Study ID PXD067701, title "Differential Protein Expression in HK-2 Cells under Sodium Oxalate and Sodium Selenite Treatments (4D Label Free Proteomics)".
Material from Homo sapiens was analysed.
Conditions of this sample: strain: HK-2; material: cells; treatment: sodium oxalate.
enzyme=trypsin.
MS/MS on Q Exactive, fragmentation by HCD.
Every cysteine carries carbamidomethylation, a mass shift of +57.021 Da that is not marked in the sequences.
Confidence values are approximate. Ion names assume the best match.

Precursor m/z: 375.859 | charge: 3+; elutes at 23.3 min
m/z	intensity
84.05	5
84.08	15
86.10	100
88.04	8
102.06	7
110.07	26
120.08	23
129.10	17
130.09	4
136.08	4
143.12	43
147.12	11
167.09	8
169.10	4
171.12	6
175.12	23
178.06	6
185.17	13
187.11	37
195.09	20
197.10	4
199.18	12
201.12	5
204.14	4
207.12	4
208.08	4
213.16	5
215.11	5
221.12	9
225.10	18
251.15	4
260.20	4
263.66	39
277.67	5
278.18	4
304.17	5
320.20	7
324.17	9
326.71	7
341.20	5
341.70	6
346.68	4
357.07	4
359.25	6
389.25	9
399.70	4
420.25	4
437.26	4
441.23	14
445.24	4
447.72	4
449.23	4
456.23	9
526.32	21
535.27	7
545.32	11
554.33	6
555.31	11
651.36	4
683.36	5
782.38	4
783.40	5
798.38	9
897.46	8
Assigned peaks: 175.12 (y1 +R); 359.25 (y3 +AL); 545.32 (y4 +W); 341.70 (y5 2+ +H); 456.23 (y7 2+ +DN); 215.11 (b2 +DV); 447.72 (y7-NH3 2+); 88.04 (a1); 187.11 (a2); 86.10 (imm L/I); 110.07 (imm H)
First choice: DVDNHWALR (prob. 0.60)